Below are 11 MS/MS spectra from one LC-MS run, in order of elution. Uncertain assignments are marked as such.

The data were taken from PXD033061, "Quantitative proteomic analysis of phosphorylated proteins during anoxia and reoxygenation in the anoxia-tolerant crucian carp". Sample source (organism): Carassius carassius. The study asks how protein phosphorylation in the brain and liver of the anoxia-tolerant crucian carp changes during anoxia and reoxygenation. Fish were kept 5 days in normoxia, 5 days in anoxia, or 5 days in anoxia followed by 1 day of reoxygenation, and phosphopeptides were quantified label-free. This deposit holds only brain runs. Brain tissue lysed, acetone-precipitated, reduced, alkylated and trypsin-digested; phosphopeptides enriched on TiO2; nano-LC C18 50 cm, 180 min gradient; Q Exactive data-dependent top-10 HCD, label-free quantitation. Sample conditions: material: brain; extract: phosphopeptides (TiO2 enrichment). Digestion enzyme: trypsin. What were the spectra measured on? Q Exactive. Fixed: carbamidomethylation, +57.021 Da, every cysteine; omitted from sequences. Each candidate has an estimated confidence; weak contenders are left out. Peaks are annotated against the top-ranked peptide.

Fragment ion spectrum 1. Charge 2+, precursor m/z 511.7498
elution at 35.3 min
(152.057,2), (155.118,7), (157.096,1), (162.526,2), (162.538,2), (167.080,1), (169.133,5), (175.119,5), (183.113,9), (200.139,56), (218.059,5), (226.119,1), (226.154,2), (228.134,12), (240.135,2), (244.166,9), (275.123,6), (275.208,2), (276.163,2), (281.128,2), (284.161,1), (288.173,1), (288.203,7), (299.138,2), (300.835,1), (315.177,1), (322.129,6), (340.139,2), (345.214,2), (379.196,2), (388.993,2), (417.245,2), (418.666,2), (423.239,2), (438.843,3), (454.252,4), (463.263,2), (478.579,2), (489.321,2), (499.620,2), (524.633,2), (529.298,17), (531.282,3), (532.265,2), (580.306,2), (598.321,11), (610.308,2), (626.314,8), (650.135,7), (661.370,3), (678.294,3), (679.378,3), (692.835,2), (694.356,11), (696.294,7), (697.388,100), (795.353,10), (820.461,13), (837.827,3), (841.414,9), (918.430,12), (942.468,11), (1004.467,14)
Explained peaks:
697.388 → y7-H3PO4
200.139 → a2
529.298 → y5
228.134 → b2
598.321 → y6-H3PO4
244.166 → y2
696.294 → y6
678.294 → b6
340.139 → y6-NH3++
580.306 → b6-H3PO4
226.154 → y2-H2O
345.214 → y3
Sequence: NIVS[Phospho]PSTPK
Est. probability: 98%
Chemical formula: C41H72N11O17P | Precursor mass error: +0.5 ppm | Explained intensity: 51% | Backbone bonds with an ion: 5 of 8 | Observed mass: 1021.485 Da

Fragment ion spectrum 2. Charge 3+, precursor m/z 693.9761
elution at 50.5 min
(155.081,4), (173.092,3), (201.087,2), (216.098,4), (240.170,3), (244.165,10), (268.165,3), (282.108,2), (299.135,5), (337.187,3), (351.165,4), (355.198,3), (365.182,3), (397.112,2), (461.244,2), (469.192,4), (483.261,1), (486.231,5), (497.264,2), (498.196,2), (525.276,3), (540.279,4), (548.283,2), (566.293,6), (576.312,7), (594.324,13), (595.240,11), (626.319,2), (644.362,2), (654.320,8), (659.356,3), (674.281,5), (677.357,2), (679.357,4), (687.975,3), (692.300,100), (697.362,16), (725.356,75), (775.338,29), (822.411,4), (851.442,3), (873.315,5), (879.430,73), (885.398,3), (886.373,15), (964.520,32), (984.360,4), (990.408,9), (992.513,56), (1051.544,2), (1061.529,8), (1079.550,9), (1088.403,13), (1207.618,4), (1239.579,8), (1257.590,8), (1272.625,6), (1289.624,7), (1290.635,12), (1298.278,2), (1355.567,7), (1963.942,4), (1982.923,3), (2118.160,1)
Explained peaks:
692.300 → y6
725.356 → b7
879.430 → b9
992.513 → b10
964.520 → a10
775.338 → y7-H3PO4
697.362 → a7
1088.403 → y9
594.324 → y6-H3PO4
1290.635 → b13-H3PO4
244.165 → y2
1079.550 → b11
1061.529 → b11-H2O
654.320 → b6
1257.590 → y12-H3PO4
1355.567 → y12
486.231 → b4
873.315 → y7
1207.618 → b12
216.098 → SQ internal
540.279 → b11++
155.081 → PG internal
822.411 → b8
268.165 → PGL internal
337.187 → PAAP internal
851.442 → a9
355.198 → PGLS internal
687.975 → precursor-H2O+++
173.092 → a2
397.112 → SQT[Phospho] internal
201.087 → b2
498.196 → y4
Sequence: AEERPAAPGLSQT[Phospho]PPSS[Phospho]PK
Est. probability: 85%
Also possible: AEERPAAPGLSQT[Phospho]PPS[Phospho]SPK, 15%
Chemical formula: C82H136N24O35P2 | Precursor mass error: -0.5 ppm | Explained intensity: 79% | Backbone bonds with an ion: 12 of 18 | Observed mass: 2078.906 Da

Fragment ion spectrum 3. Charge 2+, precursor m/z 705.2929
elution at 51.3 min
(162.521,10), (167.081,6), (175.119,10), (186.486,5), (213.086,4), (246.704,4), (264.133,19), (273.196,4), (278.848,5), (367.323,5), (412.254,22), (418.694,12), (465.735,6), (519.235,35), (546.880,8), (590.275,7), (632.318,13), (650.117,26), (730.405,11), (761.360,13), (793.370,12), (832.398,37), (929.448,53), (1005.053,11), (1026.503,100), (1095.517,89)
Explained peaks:
1026.503 → y9
1095.517 → y10-H3PO4
929.448 → y8
832.398 → y7
519.235 → y4
632.318 → y5
761.360 → y6
793.370 → b8-H3PO4
175.119 → y1
Sequence: SES[Phospho]PPAELPSCR
Est. probability: 90%
Also possible: S[Phospho]ESPPAELPSCR, 10%
Chemical formula: C54H89N16O24PS | Precursor mass error: +1.3 ppm | Explained intensity: 69% | Backbone bonds with an ion: 7 of 11 | Observed mass: 1408.571 Da

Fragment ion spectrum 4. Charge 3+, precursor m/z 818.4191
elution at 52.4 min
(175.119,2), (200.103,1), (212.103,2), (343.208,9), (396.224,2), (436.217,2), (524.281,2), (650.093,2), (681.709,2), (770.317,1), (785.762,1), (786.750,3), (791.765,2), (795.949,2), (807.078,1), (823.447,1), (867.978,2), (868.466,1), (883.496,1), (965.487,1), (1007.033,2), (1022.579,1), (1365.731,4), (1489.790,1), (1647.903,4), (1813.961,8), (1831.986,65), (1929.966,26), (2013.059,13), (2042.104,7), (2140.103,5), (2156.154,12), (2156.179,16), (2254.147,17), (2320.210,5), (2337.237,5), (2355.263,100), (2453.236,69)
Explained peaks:
2453.236 → precursor
1831.986 → y19-H3PO4
1929.966 → y19
2254.147 → y23
2156.179 → y23-H3PO4
2013.059 → b22-H3PO4
343.208 → y3
2140.103 → y21
1647.903 → y17-H3PO4
1365.731 → y14-H3PO4
175.119 → y1
1007.033 → b22-H3PO4++
524.281 → b6
795.949 → y16-H3PO4++
212.103 → GGP internal
867.978 → y18-H3PO4++
965.487 → y19++
200.103 → b2
785.762 → precursor-H3PO4+++
823.447 → y9-H3PO4
Sequence: AQGGPLPSGPKPFAARPTAAAS[Phospho]PAR
Est. probability: 80%
Also possible: AQGGPLPSGPKPFAARPT[Phospho]AAASPAR, 5%
Observed mass: 2452.235 Da

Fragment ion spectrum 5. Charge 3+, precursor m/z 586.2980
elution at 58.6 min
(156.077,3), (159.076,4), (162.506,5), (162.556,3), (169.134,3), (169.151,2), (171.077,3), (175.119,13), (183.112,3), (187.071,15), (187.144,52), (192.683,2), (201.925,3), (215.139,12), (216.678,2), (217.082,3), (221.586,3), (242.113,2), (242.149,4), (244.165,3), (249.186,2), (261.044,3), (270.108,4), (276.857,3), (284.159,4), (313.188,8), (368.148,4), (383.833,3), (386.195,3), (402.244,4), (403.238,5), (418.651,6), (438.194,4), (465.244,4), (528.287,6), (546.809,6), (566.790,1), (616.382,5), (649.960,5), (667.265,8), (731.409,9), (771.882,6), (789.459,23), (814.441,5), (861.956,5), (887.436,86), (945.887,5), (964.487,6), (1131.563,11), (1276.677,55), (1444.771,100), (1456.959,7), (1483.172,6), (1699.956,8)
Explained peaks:
1444.771 → y15-H3PO4
1276.677 → y13
187.144 → a2
175.119 → y1
215.139 → b2
731.409 → y7
771.882 → y15++
616.382 → y6
402.244 → y4
284.159 → b3-H3PO4
159.076 → TG internal
217.082 → DT internal
Sequence: TIS[Phospho]VTGSTAKDTIVAGR
Est. probability: 55%
Also possible: TISVT[Phospho]GSTAKDTIVAGR, 15%; TISVTGS[Phospho]TAKDTIVAGR, 10%; TISVTGST[Phospho]AKDTIVAGR, 5%
Observed mass: 1755.872 Da

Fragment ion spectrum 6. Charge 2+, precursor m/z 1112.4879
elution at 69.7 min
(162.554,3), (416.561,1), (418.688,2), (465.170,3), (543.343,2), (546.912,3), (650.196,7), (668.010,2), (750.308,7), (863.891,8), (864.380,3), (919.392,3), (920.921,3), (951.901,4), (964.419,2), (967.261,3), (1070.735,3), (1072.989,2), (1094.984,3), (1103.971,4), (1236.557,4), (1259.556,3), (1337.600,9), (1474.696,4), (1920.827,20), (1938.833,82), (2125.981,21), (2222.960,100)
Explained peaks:
1938.833 → y16
1920.827 → y16-H2O
1337.600 → y11
863.891 → y14++
750.308 → b7
1474.696 → y12
1236.557 → y10
1103.971 → precursor-NH3++
919.392 → y7
465.170 → DPDH internal
Sequence: VADPDHDHTGFLTEY[Phospho]VATR
Est. probability: 80%
Also possible: VADPDHDHTGFLTEYVAT[Phospho]R, 5%
Observed mass: 2222.961 Da

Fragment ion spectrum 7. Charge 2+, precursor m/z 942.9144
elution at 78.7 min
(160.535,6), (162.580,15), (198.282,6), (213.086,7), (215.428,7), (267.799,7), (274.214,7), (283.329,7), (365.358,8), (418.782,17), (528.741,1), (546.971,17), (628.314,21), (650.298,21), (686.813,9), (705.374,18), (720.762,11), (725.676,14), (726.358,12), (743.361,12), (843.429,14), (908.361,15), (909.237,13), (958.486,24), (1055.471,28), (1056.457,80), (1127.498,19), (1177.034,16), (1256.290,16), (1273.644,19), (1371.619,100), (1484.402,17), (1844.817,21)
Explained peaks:
1371.619 → y12
1056.457 → y9
958.486 → y9-H3PO4
1273.644 → y12-H3PO4
1127.498 → y10
705.374 → y6
743.361 → y14-H3PO4++
213.086 → PD internal
528.741 → y9++
Sequence: DSVPDPFAPSS[Phospho]PHQAPR
Est. probability: 80%
Also possible: DSVPDPFAPS[Phospho]SPHQAPR, 10%
Observed mass: 1883.814 Da

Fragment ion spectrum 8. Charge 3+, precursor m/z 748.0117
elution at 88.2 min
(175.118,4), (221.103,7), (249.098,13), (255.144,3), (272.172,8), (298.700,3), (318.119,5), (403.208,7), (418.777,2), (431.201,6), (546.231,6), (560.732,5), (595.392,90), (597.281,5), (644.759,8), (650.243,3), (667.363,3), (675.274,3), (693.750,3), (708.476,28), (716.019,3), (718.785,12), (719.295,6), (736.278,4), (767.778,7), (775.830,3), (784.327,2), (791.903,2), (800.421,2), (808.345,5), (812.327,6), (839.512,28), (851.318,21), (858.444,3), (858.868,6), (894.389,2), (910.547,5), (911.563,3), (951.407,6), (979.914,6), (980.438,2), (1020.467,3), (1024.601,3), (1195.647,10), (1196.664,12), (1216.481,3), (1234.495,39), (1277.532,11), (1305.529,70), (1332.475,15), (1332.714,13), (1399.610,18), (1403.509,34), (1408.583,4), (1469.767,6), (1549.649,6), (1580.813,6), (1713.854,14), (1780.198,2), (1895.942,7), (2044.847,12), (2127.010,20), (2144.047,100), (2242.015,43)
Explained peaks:
595.392 → y5
1305.529 → b12-H3PO4
2242.015 → precursor
1234.495 → b11-H3PO4
1403.509 → b12
708.476 → y6
839.512 → y7
1332.475 → b11
1713.854 → y15
1332.714 → y12
249.098 → b2
718.785 → b13-H3PO4++
1195.647 → y11
272.172 → y2
1895.942 → y17-H3PO4
767.778 → b13++
221.103 → a2
1549.649 → b14-H3PO4
1469.767 → y13
1580.813 → y14-H2O
546.231 → b5-H3PO4
812.327 → b7-H3PO4
431.201 → b4-H3PO4
318.119 → b3-H3PO4
910.547 → y8
560.732 → b10-H3PO4++
175.118 → y1
1024.601 → y9
693.750 → b12-NH3++
675.274 → b6-H3PO4
255.144 → y2-NH3
Sequence: [Gln->pyro-Glu]-QHS[Phospho]LDEHHGNNAMLPLLPR
Est. probability: 99%
Chemical formula: C93H145N30O31PS | Precursor mass error: -0.8 ppm | Explained intensity: 63% | Backbone bonds with an ion: 12 of 18 | Observed mass: 2241.013 Da

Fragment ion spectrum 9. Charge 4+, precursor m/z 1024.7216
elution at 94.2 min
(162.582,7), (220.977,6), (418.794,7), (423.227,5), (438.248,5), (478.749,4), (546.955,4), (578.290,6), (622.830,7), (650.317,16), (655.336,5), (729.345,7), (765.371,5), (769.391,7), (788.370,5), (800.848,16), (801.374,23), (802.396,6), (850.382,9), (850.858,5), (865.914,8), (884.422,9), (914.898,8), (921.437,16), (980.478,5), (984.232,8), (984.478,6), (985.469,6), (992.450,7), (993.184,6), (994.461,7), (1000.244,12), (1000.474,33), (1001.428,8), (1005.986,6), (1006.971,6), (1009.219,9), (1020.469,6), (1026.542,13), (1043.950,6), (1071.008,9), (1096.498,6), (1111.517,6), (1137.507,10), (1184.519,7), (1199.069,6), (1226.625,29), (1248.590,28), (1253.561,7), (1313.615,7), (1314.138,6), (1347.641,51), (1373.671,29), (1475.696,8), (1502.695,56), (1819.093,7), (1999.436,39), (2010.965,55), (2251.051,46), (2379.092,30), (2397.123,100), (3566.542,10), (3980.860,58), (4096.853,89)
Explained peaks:
2397.123 → y20
1502.695 → b14-H3PO4
2010.965 → y17
1347.641 → y11
2251.051 → y19-NH3
2379.092 → y20-H2O
1226.625 → b12-H3PO4
1373.671 → b13-H3PO4
1248.590 → y21++
800.848 → b14++
1026.542 → b10-H3PO4
1000.244 → precursor-H3PO4++++
1137.507 → y9
850.382 → b15++
865.914 → b16-H3PO4++
1475.696 → y12
914.898 → b16++
1253.561 → b11
729.345 → y12-H2O++
994.461 → b18-H3PO4++
1020.469 → precursor-NH3++++
1199.069 → y20++
1005.986 → y17++
578.290 → b11-H3PO4++
765.371 → y6
423.227 → y3
Sequence: AGS[Phospho]LHKHELAEAM[Oxidation]EVEQEGLVEHQPLEQDDLNFEK
Est. probability: 90%
Chemical formula: C172H268N47O65PS | Precursor mass error: +0.1 ppm | Explained intensity: 54% | Backbone bonds with an ion: 10 of 34 | Observed mass: 4094.857 Da

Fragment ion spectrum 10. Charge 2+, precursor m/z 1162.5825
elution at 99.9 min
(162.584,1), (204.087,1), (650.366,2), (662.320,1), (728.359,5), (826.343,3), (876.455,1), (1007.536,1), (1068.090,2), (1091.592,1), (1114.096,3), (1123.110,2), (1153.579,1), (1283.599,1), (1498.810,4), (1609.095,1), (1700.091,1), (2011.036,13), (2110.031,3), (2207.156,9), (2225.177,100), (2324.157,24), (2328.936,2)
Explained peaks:
2324.157 → precursor
728.359 → y6-H3PO4
1498.810 → b14
826.343 → y6
2110.031 → y18
876.455 → b8
1153.579 → precursor-H2O++
Sequence: LTPGHELQPLALIDARPCS[Phospho]R
Est. probability: 60%
Observed mass: 2323.150 Da

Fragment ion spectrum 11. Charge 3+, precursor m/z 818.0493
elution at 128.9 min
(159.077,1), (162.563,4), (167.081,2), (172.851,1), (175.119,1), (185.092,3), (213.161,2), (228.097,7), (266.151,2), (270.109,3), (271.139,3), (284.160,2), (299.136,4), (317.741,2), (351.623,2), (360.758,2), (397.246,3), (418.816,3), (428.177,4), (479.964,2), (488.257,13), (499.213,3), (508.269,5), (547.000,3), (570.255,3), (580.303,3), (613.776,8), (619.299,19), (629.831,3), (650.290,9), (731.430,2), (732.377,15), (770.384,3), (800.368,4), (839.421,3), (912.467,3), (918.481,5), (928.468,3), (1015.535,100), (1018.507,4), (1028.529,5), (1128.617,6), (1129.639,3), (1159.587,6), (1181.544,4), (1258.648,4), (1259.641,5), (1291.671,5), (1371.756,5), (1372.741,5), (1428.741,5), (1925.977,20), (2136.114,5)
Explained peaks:
1015.535 → y10
619.299 → y6
732.377 → y7
488.257 → y5
613.776 → b12-H3PO4++
228.097 → b3-H3PO4
1128.617 → y11
1428.741 → y13
1028.529 → y19++
918.481 → y9
1291.671 → y12
508.269 → y10++
299.136 → b4-H3PO4
428.177 → b5-H3PO4
499.213 → b6-H3PO4
185.092 → PS internal
928.468 → y17++
397.246 → IPSV internal
570.255 → b7-H3PO4
284.160 → PSV internal
266.151 → PSV-H2O internal
213.161 → VL internal
167.081 → PS-H2O internal
159.077 → b2
175.119 → y1
Sequence: SAS[Phospho]AEAANEIHYIPSVLMGGQAR
Est. probability: 90%
Also possible: S[Phospho]ASAEAANEIHYIPSVLMGGQAR, 10%
Chemical formula: C101H163N30O37PS | Precursor mass error: +0.3 ppm | Explained intensity: 67% | Backbone bonds with an ion: 12 of 22 | Observed mass: 2451.126 Da